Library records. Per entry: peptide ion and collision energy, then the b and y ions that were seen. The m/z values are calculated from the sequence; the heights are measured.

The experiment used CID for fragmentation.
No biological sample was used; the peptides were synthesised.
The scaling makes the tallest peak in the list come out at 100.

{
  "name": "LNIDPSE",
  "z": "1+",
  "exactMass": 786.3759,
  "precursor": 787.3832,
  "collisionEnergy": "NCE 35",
  "masses": [228.134, 235.092, 332.145, 341.218, 447.172, 456.245, 553.298, 560.256, 640.330, 674.299],
  "heights": [5, 5, 100, 2, 39, 40, 8, 12, 23, 2],
  "label": ["b2", "y2", "y3", "b3", "y4", "b4", "b5", "y5", "b6", "y6"]
}

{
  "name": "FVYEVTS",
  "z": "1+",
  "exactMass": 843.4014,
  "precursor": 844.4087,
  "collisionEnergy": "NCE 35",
  "masses": [247.144, 410.207, 435.209, 539.250, 598.272, 638.318, 739.366],
  "heights": [2, 5, 3, 41, 10, 100, 67],
  "label": ["b2", "b3", "y4", "b4", "y5", "b5", "b6"]
}

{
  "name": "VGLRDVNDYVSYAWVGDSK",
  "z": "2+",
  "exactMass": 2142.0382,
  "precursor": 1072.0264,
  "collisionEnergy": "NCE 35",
  "masses": [349.172, 406.193, 426.282, 505.262, 506.740, 541.309, 566.293, 609.809, 640.378, 691.341, 695.320, 726.859, 752.341, 754.421, 762.378, 801.875, 819.899, 859.389, 869.448, 897.944, 925.441, 937.439, 955.458, 993.981, 998.974, 1012.473, 1022.492, 1032.511, 1111.542, 1131.579, 1218.611, 1274.605, 1381.675, 1389.632, 1452.712, 1503.675, 1602.743, 1638.791, 1717.770, 1737.859, 1794.881, 1909.908, 1996.940],
  "heights": [2, 14, 2, 17, 3, 6, 4, 2, 5, 26, 2, 5, 2, 7, 30, 2, 5, 2, 100, 1, 18, 5, 8, 5, 9, 40, 6, 24, 8, 53, 12, 67, 37, 4, 56, 3, 9, 37, 2, 39, 5, 51, 2],
  "label": ["y3", "y4", "b4", "y5", "y9++", "b5", "b10++", "b11++", "b6", "y6", "y12++", "b13++", "y13++", "b7", "y7", "y14++", "b14++", "y15++", "b8", "b16++", "y8", "y16++", "b17++", "y17++", "b18++", "y9", "y18++", "b9", "y10", "b10", "b11", "y11", "b12", "y12", "b13", "y13", "y14", "b14", "y15", "b15", "b16", "b17", "b18"]
}

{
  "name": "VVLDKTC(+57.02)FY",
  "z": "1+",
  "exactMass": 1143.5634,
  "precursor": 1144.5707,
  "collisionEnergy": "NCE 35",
  "masses": [427.255, 489.180, 555.350, 590.228, 656.398, 718.323, 816.428, 833.350, 946.434, 963.497, 1045.502],
  "heights": [25, 13, 46, 19, 81, 49, 67, 43, 100, 84, 1],
  "label": ["b4", "y3", "b5", "y4", "b6", "y5", "b7", "y6", "y7", "b8", "y8"]
}